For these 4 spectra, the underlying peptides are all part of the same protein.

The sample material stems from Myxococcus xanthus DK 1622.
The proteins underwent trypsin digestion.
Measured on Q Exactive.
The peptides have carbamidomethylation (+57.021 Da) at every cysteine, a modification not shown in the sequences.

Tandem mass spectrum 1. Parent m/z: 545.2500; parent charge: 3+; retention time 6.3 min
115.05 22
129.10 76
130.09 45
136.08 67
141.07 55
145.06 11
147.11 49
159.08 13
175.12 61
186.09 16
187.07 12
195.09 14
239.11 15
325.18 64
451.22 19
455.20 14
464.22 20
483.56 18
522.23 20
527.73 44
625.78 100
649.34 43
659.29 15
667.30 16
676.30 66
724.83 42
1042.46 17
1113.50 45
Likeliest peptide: GGAPTHADYDCRSVK
How sure: 99%
Peaks accounted for: b2 (115.05); y1-H2O (129.10); y1-NH3 (130.09); imm(Y) (136.08); y1 (147.11); internal AD-CO (159.08); b3 (186.09); internal AD (187.07); internal TH (239.11); y5(2+) (325.18); y7(2+) (464.22); y12(3+) (483.56); internal PTHAD (522.23); y10(2+) (625.78); y5 (649.34); y11-H2O(2+) (667.30); y11(2+) (676.30); y12(2+) (724.83); y8 (1042.46); y9 (1113.50)

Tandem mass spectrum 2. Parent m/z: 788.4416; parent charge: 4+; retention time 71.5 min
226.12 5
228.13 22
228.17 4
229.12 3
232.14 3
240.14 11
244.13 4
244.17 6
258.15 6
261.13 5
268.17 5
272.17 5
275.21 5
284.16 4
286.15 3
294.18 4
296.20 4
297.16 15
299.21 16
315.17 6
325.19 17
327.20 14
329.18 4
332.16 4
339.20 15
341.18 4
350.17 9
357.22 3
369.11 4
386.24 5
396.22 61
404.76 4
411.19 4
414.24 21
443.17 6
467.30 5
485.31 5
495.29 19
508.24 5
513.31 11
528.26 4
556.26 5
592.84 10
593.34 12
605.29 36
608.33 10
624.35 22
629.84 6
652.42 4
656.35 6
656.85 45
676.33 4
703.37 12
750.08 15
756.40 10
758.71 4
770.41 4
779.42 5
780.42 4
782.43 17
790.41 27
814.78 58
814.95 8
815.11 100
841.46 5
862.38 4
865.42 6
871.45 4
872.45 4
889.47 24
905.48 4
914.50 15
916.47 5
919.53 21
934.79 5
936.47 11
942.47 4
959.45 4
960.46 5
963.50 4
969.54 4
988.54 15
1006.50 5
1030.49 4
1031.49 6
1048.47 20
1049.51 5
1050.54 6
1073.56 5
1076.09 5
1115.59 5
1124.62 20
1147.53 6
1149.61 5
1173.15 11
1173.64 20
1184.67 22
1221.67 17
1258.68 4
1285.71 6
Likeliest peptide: AVGVSVPVPPPPTDPIVKDTPVVVSGGANEKK
How sure: 99%
Peaks accounted for: b3 (228.13); internal VK (228.17); internal EK-H2O (240.14); internal KD (244.13); internal EK (258.15); y2 (275.21); internal SVP (284.16); internal PVP (294.18); internal VPV (296.20); a4 (299.21); y6-NH3(2+) (315.17); b4 (327.20); y3-H2O (386.24); b5-H2O (396.22); internal PPTD (411.19); b5 (414.24); a6 (485.31); b6-H2O (495.29); internal PPPTD (508.24); b6 (513.31); y12(2+) (592.84); y12(2+) M+1 (593.34); internal PPPPTD (605.29); y7 (703.37); y22(3+) (750.08); y15-NH3(2+) (756.40); y23(3+) (782.43); y8 (790.41); y24(3+) (814.78); y24(3+) M+1 (815.11); y9-NH3 (872.45); y9 (889.47); y18(2+) (919.53); y10 (988.54); y21(2+) (1076.09); y22(2+) (1124.62); y23(2+) (1173.15); y23(2+) M+1 (1173.64); y12 (1184.67); y24(2+) (1221.67); y13 (1285.71)

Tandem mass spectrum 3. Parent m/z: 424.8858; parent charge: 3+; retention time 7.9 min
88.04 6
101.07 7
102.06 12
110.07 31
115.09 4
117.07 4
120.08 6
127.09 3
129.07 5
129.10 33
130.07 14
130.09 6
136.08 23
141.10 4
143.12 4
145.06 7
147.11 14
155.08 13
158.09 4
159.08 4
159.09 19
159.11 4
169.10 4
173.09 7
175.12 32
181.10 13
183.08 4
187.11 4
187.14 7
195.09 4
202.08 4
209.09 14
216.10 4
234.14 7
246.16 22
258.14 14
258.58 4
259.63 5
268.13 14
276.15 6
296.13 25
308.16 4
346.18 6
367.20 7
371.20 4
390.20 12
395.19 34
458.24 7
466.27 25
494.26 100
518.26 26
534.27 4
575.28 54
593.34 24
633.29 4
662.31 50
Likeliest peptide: DTPVVVSGGANEK
How sure: 99%
Peaks accounted for: a1 (88.04); internal GA-CO (101.07); imm(E) (102.06); internal SG-CO (117.07); internal GA (129.07); y1-H2O (129.10); y1-NH3 (130.09); internal SG (145.06); y1 (147.11); internal VS-CO (159.11); internal VS-H2O (169.10); internal VS (187.11); internal SGG (202.08); y2-H2O (258.14); y5(2+) (259.63); y2 (276.15); b3-H2O (296.13); y3 (390.20); b4-H2O (395.19); b5-H2O (494.26); y5 (518.26); y6 (575.28); b6-H2O (593.34); y7 (662.31)

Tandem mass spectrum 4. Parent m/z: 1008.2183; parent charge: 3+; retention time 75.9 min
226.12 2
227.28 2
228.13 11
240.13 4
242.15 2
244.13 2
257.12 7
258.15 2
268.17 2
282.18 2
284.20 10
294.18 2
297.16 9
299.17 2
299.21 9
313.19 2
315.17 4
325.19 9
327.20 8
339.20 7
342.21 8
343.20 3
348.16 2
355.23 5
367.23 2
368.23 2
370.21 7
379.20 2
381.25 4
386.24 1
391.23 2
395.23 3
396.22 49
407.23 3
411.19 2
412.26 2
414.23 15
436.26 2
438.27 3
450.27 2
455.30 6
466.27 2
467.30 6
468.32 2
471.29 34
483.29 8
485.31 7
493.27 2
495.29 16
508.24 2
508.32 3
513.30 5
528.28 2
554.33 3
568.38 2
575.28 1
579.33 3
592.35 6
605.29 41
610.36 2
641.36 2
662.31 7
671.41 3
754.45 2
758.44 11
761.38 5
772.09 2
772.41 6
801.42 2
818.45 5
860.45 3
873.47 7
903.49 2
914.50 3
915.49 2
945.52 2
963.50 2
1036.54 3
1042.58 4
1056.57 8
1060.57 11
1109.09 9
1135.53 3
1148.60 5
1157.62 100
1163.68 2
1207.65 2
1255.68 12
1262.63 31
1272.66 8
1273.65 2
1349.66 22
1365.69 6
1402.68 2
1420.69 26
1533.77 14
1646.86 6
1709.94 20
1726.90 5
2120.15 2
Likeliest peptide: AVGVSVPVPPPPTDPIVKDTPVVVSGGANEK
How sure: 99%
Peaks accounted for: b3 (228.13); internal KD (244.13); y2-H2O (258.15); internal PVP (294.18); a4 (299.21); b4 (327.20); a5 (386.24); internal PVPP (391.23); b5-H2O (396.22); internal PPTD (411.19); b5 (414.23); a6 (485.31); b6-H2O (495.29); internal PPPTD (508.24); b6 (513.30); y6 (575.28); b7-H2O (592.35); internal PPPPTD (605.29); b7 (610.36); y7 (662.31); y8 (761.38); y9 (860.45); y19(2+) (963.50); y11 (1056.57); y21(2+) (1060.57); y22(2+) (1109.09); y23-H2O(2+) (1148.60); y12 (1157.62); y25(2+) (1255.68); y13 (1272.66); y17 (1709.94); y21 (2120.15)

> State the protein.
Matrix-associated zinc metalloprotease FibA (fibA, Q1CZD2).

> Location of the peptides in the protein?
AVGVSVPVPPPPTDPIVKDTPVVVSGGANEK (515-545), AVGVSVPVPPPPTDPIVKDTPVVVSGGANEKK (515-546), DTPVVVSGGANEK (533-545), GGAPTHADYDCRSVK (687-701).

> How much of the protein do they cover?
They cover 6% of the protein, 47 of its 744 residues.